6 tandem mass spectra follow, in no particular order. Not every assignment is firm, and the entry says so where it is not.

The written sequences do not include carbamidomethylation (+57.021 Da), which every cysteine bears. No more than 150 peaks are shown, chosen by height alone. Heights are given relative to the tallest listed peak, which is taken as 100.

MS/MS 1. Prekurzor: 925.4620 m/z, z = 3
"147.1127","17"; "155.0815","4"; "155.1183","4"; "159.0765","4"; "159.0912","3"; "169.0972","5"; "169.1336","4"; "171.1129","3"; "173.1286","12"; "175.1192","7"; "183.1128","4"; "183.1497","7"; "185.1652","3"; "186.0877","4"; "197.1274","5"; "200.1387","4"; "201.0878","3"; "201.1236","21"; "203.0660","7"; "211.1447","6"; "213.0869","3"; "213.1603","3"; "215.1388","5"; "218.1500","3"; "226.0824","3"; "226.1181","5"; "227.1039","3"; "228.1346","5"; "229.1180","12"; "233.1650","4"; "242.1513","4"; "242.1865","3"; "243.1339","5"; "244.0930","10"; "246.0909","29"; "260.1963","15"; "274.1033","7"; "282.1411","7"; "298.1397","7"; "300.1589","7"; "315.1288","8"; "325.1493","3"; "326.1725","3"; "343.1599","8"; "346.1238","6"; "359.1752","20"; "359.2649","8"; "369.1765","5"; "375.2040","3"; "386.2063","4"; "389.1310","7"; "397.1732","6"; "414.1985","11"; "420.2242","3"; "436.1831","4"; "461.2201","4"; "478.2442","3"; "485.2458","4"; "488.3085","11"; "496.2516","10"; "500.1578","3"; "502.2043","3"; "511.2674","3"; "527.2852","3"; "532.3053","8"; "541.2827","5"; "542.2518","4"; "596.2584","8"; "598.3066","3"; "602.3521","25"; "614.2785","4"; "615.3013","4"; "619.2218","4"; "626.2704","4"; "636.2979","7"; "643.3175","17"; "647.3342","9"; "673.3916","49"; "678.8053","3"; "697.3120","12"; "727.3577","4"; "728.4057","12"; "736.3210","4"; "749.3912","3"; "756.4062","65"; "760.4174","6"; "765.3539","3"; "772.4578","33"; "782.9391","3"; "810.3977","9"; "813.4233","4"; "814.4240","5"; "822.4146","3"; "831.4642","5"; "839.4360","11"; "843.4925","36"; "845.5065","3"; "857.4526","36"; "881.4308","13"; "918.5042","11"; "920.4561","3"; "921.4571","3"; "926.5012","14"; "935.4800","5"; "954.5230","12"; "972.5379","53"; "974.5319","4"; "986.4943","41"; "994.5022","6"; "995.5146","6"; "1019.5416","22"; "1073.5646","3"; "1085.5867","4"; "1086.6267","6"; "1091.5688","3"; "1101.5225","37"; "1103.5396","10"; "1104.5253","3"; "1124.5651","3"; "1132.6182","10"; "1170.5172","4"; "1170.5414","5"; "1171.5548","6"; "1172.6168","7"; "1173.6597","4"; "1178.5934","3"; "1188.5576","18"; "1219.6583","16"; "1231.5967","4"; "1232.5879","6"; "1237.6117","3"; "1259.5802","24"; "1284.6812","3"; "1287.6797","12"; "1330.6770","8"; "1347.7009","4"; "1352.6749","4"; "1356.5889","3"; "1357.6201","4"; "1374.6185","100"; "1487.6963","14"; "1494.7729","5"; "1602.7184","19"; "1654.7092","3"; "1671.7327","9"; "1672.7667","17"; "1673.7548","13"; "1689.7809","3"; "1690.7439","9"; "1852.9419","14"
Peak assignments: 1374.6185 is b12 | 756.4062 is b6 | 972.5379 is y9 | 673.3916 is y6 | 986.4943 is b8 | 1101.5225 is b9 | 843.4925 is y8 | 857.4526 is b7 | 772.4578 is y7 | 602.3521 is y5 | 1259.5802 is b11 | 201.1236 is internal SI | 1602.7184 is b14 | 1188.5576 is b10 | 147.1127 is y1 | 643.3175 is b5 | 260.1963 is y2 | 1487.6963 is b13 | 1287.6797 is y12 | 229.1180 is internal DL | 173.1286 is internal SI-28 | 728.4057 is a6 | 954.5230 is y9-18 | 414.1985 is internal VANE | 839.4360 is b7-18 | 488.3085 is y4 | 244.0930 is internal NE | 496.2516 is b4 | 343.1599 is internal NEV | 359.2649 is y3 | 315.1288 is internal ANE | 389.1310 is internal DSAD | 274.1033 is internal DSA | 203.0660 is internal DS | 1171.5548 is b10-18 isotope | 346.1238 is internal TED | 215.1388 is internal LT | 1170.5414 is b10-18 | 197.1274 is a2 | 243.1339 is internal IE | 159.0765 is internal SA | 242.1513 is internal AVA | 186.0877 is internal AN | 183.1128 is internal SI-18 | 1231.5967 is a11 | 201.0878 is internal EA | 185.1652 is internal VL-28 | 226.0824 is internal NE-18 | 749.3912 is y14-18^2+ | 325.1493 is internal NEV-18 | 242.1865 is y2-18 | 171.1129 is internal AV | 213.1603 is internal VL | 420.2242 is b7-18^2+ | 478.2442 is b4-18 | 678.8053 is b12-18^2+
Best candidate: [-17.0265]-QIRDFLTEDSADLDSIEAVANEVLK
Match probability: 0.99

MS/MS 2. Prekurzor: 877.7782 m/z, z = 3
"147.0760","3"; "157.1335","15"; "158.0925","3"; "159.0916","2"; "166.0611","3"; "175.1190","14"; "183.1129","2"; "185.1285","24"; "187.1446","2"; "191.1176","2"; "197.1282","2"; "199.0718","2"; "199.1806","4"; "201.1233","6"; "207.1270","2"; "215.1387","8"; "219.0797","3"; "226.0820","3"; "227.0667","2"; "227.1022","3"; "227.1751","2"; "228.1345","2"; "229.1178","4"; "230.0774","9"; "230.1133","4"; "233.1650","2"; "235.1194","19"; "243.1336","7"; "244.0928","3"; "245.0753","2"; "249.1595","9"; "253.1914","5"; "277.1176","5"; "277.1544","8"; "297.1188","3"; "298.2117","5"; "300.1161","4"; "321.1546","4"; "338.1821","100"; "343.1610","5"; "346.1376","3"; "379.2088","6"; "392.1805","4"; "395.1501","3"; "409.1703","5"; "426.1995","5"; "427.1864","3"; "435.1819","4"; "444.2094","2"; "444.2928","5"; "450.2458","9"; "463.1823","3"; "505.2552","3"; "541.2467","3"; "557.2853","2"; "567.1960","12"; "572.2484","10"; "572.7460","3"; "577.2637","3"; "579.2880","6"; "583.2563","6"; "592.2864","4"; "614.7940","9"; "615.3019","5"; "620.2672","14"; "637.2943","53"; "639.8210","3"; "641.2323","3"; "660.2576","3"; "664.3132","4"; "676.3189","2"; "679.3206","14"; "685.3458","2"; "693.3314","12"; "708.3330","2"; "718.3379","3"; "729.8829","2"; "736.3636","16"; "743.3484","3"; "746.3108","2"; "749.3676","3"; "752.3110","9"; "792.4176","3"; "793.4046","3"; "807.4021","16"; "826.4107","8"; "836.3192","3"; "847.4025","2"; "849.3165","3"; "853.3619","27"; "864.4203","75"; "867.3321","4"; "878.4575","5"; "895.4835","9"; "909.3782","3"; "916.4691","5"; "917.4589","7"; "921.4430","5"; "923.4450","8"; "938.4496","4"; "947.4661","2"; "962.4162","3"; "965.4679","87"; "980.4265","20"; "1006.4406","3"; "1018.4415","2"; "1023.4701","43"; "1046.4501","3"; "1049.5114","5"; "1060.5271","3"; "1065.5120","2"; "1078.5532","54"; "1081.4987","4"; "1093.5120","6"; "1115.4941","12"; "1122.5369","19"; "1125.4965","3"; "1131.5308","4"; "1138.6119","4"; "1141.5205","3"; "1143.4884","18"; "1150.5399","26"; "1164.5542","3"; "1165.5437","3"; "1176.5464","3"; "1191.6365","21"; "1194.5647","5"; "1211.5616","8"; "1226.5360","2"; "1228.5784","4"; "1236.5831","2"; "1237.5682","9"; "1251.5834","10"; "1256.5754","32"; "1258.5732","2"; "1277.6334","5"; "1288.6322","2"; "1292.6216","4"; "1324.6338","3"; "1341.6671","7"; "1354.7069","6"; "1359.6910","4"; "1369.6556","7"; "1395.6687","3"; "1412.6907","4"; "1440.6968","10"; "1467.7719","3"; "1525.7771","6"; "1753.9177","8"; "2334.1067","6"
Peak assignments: 338.1821 is y2 | 965.4679 is y9 | 1078.5532 is y10 | 637.2943 is y5 | 185.1285 is b2 | 1191.6365 is y11 | 235.1194 is internal PH | 736.3636 is y6 | 807.4021 is y7 | 157.1335 is a2 | 620.2672 is y5-17 | 175.1190 is y1 | 567.1960 is internal PHCGD | 1440.6968 is b13 | 249.1595 is internal LY-28 | 230.0774 is internal GDG | 277.1544 is internal LY | 215.1387 is internal IT | 1354.7069 is y12 | 201.1233 is internal DL-28 | 2334.1067 is y21 | 298.2117 is b3 | 1277.6334 is b12 | 1049.5114 is b10 | 392.1805 is internal DLY | 321.1546 is y2-17 | 199.1806 is internal LI-28 | 229.1178 is internal DL | 1412.6907 is a13 | 230.1133 is internal TGA | 1164.5542 is b11 | 749.3676 is b7 | 395.1501 is internal PHC | 463.1823 is internal PSDY | 158.0925 is y1-17 | 1467.7719 is y13 | 227.1751 is internal LI | 187.1446 is internal IT-28 | 847.4025 is y8-17 | 197.1282 is internal VP | 947.4661 is y9-18 | 228.1345 is internal GAV
Best candidate: ALIPHCGDGKDLYIITGAVPSDYR
Match probability: 0.99

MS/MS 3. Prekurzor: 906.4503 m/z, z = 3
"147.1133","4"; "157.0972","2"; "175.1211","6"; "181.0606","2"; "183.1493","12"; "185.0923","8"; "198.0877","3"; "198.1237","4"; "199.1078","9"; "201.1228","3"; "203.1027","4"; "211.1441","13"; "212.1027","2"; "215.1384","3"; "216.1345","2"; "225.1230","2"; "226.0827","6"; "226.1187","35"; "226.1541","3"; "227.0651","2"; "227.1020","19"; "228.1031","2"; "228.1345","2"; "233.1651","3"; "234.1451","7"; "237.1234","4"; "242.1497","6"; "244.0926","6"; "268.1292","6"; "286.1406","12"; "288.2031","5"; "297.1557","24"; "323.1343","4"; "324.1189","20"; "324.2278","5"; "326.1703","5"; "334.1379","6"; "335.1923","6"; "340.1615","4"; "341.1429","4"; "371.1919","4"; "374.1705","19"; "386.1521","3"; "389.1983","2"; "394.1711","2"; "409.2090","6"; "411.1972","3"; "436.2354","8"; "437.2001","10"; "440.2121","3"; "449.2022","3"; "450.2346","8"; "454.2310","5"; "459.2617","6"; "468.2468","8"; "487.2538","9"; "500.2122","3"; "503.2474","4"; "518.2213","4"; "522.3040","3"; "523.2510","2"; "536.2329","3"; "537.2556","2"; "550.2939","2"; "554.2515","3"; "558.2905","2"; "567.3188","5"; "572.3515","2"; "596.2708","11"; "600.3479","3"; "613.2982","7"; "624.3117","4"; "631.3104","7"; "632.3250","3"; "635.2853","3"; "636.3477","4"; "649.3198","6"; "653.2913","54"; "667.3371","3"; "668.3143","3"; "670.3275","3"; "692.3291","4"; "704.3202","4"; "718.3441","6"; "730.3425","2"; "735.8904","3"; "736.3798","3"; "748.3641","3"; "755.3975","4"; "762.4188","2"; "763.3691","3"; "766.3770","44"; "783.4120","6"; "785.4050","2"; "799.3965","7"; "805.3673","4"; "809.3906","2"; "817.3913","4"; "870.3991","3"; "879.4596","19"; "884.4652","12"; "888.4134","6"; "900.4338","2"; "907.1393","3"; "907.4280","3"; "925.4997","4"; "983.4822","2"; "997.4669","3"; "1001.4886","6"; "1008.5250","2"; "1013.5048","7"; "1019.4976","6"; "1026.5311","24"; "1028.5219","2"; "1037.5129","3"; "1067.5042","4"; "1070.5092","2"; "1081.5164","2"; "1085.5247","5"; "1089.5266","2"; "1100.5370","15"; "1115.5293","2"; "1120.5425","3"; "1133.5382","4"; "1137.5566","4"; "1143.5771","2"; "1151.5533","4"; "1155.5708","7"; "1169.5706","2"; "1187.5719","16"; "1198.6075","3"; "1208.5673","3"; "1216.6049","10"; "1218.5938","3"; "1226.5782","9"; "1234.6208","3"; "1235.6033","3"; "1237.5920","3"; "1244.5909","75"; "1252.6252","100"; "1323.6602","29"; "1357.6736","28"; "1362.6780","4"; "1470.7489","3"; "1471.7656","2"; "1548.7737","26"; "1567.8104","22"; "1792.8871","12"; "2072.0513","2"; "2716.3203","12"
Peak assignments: 1252.6252 is y11 | 653.2913 is y6 | 766.3770 is y7 | 1323.6602 is y12 | 1548.7737 is y14 | 297.1557 is internal PQA | 1026.5311 is y9 | 879.4596 is y8 | 374.1705 is internal PEF | 286.1406 is b3-18 | 596.2708 is y5 | 487.2538 is internal PEFI | 185.0923 is b2-18 | 436.2354 is y4 | 1155.5708 is y10 | 234.1451 is y2 | 649.3198 is b6-18 | 335.1923 is y3 | 147.1133 is y1 | 1137.5566 is y10-18 | 203.1027 is b2 | 340.1615 is internal NPQ | 1151.5533 is b11-18 | 1234.6208 is y11-18 | 449.2022 is b4-18 | 1235.6033 is y11-17 | 748.3641 is y7-18 | 536.2329 is b5-18 | 1037.5129 is b10-18 | 554.2515 is b5 | 635.2853 is y6-18 | 411.1972 is internal NPQA | 1008.5250 is y9-18 | 1169.5706 is b11 | 216.1345 is y2-18 | 523.2510 is internal PQAPE
Best candidate: TTTYSISSTLNPQAPEFILGCTTSK
Match probability: 0.99

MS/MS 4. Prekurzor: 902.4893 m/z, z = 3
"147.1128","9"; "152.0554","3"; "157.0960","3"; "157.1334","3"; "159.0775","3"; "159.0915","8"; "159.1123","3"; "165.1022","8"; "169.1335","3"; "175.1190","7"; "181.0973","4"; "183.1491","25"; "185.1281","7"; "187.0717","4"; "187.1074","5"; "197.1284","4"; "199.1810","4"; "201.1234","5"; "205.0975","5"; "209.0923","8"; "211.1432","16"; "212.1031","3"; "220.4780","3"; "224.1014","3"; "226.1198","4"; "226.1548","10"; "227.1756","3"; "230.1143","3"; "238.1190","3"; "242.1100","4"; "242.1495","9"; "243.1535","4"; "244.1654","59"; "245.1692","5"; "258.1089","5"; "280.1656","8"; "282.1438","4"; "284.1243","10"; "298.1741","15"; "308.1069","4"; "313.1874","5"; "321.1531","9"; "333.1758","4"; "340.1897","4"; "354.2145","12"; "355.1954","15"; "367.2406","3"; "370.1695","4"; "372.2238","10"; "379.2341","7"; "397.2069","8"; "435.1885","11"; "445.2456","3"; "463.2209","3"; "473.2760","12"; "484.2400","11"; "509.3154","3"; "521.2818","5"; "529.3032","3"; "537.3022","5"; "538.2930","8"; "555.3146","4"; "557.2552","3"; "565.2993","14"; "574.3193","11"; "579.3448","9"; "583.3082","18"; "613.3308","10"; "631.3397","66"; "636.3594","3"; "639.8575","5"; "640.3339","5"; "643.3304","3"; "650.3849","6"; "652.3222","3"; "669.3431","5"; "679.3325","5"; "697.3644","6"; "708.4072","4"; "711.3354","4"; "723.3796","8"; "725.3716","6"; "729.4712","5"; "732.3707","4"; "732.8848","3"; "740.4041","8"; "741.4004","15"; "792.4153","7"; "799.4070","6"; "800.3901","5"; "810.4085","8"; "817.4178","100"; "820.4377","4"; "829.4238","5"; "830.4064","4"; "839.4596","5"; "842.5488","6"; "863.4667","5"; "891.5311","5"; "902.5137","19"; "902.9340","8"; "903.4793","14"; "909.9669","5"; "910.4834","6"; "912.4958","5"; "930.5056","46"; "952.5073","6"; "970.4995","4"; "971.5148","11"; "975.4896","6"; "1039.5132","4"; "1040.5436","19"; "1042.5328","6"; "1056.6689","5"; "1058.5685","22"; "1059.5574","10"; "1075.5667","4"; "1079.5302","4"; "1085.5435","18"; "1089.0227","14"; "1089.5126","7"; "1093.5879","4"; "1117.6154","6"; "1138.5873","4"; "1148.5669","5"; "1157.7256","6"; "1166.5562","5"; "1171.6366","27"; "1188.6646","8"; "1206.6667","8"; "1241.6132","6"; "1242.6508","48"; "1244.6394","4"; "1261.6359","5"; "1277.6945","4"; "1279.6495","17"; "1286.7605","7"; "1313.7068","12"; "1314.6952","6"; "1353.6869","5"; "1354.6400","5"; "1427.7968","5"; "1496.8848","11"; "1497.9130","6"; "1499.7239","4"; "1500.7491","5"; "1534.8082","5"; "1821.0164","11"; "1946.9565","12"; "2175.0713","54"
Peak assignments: 817.4178 is y7 | 631.3397 is y6 | 244.1654 is y2 | 930.5056 is y8 | 1171.6366 is y10 | 183.1491 is internal PL-28 | 1058.5685 is y9 | 1040.5436 is y9-18 | 583.3082 is b6 | 1279.6495 is b14 | 211.1432 is internal PL | 355.1954 is y3-17 | 298.1741 is internal PLS | 565.2993 is b6-18 | 473.2760 is y4 | 354.2145 is y3-18 | 1313.7068 is y12 | 484.2400 is b5 | 1821.0164 is y17 | 574.3193 is y5 | 226.1548 is y2-18 | 284.1243 is b3 | 372.2238 is y3 | 613.3308 is y6-18 | 242.1495 is internal LQ | 147.1128 is y1 | 159.0915 is imm W | 397.2069 is b4 | 810.4085 is b9-18 | 280.1656 is internal PLS-18 | 185.1281 is internal LA | 799.4070 is y7-18 | 1261.6359 is b14-18 | 1166.5562 is b13 | 640.3339 is b7 | 912.4958 is y8-18 | 800.3901 is y7-17 | 1148.5669 is b13-18 | 1534.8082 is b17 | 201.1234 is internal LS | 313.1874 is internal ALQ | 187.1074 is internal SV | 245.1692 is y2 isotope | 555.3146 is a6 | 187.0717 is b2 | 1079.5302 is b12 | 282.1438 is internal PPS | 243.1535 is internal LQ isotope | 226.1198 is internal QP | 199.1810 is internal LL-28 | 157.1334 is internal LA-28 | 159.1123 is internal SV-28 | 230.1143 is internal TQ | 159.0775 is a2 | 212.1031 is internal TQ-18 | 157.0960 is internal VG | 227.1756 is internal LL
Best candidate: GEPLSVGTSGPPSLLAALQLWGTTQPK
Match probability: 0.99

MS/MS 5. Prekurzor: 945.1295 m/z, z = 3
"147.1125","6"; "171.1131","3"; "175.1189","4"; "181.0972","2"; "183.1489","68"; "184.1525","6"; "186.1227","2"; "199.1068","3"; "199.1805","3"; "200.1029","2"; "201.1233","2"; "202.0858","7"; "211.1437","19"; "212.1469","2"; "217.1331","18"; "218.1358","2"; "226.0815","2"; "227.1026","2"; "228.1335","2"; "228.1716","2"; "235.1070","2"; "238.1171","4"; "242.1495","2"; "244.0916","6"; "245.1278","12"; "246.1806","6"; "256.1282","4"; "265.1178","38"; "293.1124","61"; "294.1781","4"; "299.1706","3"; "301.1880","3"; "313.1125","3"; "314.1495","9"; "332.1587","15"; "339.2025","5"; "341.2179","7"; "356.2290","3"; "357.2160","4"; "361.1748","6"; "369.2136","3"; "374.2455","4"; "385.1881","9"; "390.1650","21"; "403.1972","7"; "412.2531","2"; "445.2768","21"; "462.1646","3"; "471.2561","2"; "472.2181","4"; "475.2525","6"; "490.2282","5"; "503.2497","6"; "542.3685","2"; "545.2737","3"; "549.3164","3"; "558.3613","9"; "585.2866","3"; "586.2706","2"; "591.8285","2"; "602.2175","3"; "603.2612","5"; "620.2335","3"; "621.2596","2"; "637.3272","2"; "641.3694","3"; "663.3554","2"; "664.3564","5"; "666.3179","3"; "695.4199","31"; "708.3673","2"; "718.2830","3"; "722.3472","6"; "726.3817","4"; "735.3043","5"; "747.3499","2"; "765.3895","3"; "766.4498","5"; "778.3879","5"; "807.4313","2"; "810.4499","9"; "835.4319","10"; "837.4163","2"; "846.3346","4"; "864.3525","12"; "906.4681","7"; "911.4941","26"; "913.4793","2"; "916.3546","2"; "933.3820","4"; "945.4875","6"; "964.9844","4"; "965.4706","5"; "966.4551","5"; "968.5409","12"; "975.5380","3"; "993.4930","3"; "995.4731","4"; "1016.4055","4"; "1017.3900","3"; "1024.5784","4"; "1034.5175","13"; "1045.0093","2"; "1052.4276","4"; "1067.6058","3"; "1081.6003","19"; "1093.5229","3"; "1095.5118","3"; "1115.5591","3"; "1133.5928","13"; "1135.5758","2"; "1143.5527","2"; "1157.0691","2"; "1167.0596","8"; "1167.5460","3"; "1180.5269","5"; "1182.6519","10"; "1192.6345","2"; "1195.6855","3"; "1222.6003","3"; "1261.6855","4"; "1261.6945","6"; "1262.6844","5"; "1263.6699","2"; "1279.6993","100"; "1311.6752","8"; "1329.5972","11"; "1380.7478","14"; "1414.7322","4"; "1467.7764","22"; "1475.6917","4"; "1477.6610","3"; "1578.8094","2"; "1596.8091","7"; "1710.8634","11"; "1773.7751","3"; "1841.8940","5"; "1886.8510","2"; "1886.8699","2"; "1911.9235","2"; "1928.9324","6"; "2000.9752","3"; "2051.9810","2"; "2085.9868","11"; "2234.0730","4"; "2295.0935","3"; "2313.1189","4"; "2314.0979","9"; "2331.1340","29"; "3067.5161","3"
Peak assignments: 1279.6993 is y12 | 183.1489 is internal PI-28 | 293.1124 is b2 | 265.1178 is a2 | 695.4199 is y6 | 2331.1340 is y22 | 911.4941 is y8 | 1467.7764 is y14 | 445.2768 is y4 | 390.1650 is b3 | 211.1437 is internal PI | 1081.6003 is y10 | 217.1331 is internal PF-28 | 332.1587 is internal PFS | 1380.7478 is y13 | 245.1278 is internal PF | 1710.8634 is y16 | 1182.6519 is y11 | 2314.0979 is y22-17 | 314.1495 is internal PFS-18 | 810.4499 is y7 | 558.3613 is y5 | 1596.8091 is y15 | 403.1972 is internal PFSA | 184.1525 is internal PI-28 isotope | 475.2525 is a4 | 244.0916 is internal NE | 246.1806 is y2 | 147.1125 is y1 | 503.2497 is b4 | 1928.9324 is y18 | 1841.8940 is y17 | 490.2282 is internal PFSAS | 1262.6844 is y12-17 | 2313.1189 is y22-18 | 357.2160 is y3-17 | 2234.0730 is y21 | 1024.5784 is y9 | 1261.6855 is y12-18 | 256.1282 is internal PTG | 238.1171 is internal PTG-18 | 199.1068 is internal TP | 356.2290 is y3-18 | 1222.6003 is y23^2+ | 462.1646 is internal SMNE | 299.1706 is internal AQV | 171.1131 is internal GI | 585.2866 is internal PTGITD | 369.2136 is internal PTGI | 591.8285 is y11^2+ | 228.1335 is internal QV | 226.0815 is internal NE-18 | 412.2531 is internal IAQV | 235.1070 is internal FS | 200.1029 is internal AQ | 218.1358 is internal PF-28 isotope | 181.0972 is internal TP-18 | 212.1469 is internal PI isotope | 1157.0691 is y22-18^2+ | 1911.9235 is y18-17 | 228.1716 is y2-18 | 1578.8094 is y15-18 | 227.1026 is internal EP
Best candidate: YEPIPFSASMNESTPTGITDHIAQVK
Match probability: 0.99

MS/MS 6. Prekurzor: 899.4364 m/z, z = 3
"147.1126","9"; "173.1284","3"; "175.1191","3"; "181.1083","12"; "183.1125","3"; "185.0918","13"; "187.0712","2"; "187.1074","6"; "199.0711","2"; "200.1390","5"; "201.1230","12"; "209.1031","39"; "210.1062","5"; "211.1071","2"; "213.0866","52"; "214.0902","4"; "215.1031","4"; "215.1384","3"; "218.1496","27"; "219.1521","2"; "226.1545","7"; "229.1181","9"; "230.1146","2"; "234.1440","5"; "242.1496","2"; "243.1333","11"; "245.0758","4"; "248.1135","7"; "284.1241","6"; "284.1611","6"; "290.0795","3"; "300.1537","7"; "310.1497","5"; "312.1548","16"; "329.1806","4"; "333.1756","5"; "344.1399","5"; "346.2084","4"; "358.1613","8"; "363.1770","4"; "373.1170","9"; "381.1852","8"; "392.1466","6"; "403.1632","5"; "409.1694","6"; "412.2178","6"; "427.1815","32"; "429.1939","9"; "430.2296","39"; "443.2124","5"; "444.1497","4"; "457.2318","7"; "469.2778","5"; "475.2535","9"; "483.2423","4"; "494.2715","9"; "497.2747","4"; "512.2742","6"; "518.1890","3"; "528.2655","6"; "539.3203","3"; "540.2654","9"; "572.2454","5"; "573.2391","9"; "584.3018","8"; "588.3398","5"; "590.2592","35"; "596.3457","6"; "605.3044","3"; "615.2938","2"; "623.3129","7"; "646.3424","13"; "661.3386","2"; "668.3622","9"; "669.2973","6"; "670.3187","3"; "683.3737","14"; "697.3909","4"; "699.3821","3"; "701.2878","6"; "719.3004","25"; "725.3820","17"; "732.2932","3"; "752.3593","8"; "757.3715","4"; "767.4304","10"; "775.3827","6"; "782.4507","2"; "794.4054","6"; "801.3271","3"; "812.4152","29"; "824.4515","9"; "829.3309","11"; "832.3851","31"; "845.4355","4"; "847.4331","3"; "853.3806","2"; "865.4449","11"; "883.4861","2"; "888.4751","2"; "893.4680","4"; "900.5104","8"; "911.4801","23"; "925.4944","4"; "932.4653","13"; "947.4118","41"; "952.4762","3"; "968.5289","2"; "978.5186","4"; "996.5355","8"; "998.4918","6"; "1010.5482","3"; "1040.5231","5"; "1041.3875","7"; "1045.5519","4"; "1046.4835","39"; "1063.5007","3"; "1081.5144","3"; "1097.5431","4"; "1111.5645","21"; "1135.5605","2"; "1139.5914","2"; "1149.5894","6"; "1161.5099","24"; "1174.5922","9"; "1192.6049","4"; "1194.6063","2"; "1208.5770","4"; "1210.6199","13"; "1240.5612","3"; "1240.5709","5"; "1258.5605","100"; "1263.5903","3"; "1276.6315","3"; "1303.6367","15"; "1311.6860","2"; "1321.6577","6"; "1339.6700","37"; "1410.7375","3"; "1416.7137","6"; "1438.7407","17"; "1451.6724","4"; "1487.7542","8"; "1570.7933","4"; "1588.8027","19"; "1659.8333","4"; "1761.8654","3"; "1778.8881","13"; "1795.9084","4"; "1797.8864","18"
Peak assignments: 1258.5605 is y11 | 213.0866 is internal PD | 947.4118 is y8 | 1046.4835 is y9 | 430.2296 is y4 | 1339.6700 is b13 | 590.2592 is y5 | 427.1815 is internal PDVD | 832.3851 is y7 | 218.1496 is y2 | 719.3004 is y6 | 1161.5099 is y10 | 1111.5645 is b11 | 1438.7407 is b14 | 312.1548 is internal VPD | 185.0918 is internal PS | 1210.6199 is b12 | 201.1230 is y2-17 | 243.1333 is b2 | 229.1181 is internal DL | 147.1126 is y1 | 373.1170 is internal CPD | 540.2654 is internal PDVDL | 996.5355 is b10 | 358.1613 is internal DLE | 457.2318 is internal VDLE | 300.1537 is b3 | 187.1074 is internal SV | 284.1611 is internal PSV | 528.2655 is b5 | 284.1241 is internal PDA | 412.2178 is y4-18 | 1321.6577 is b13-18 | 701.2878 is y6-18 | 200.1390 is y2-18 | 403.1632 is internal LEC | 572.2454 is y5-18 | 333.1756 is y3 | 443.2124 is internal VDVE | 214.0902 is internal PD isotope | 215.1031 is internal VD | 978.5186 is b10-18 | 215.1384 is a2 | 290.0795 is internal EC | 1410.7375 is a14 | 670.3187 is y12-18^2+ | 518.1890 is internal DLEC | 219.1521 is y2 isotope | 661.3386 is b13-18^2+ | 187.0712 is internal EG
Best candidate: LEGDLKGPSVDVEVPDVDLECPDAK
Match probability: 0.55
Runners-up: ADIEVSGPKVDVEVPDVDLECPDAK (0.35)

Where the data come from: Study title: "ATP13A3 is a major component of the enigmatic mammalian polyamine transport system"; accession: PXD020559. This sample is of Cricetulus griseus origin. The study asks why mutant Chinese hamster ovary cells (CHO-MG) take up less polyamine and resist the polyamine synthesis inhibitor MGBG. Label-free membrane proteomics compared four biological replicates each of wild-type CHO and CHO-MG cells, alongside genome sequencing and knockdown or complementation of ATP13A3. Digestion enzyme: trypsin. The spectra were recorded on Q Exactive HF. These are deconvoluted peaks, so an ion of higher charge, the precursor included, can appear at its 1+ m/z.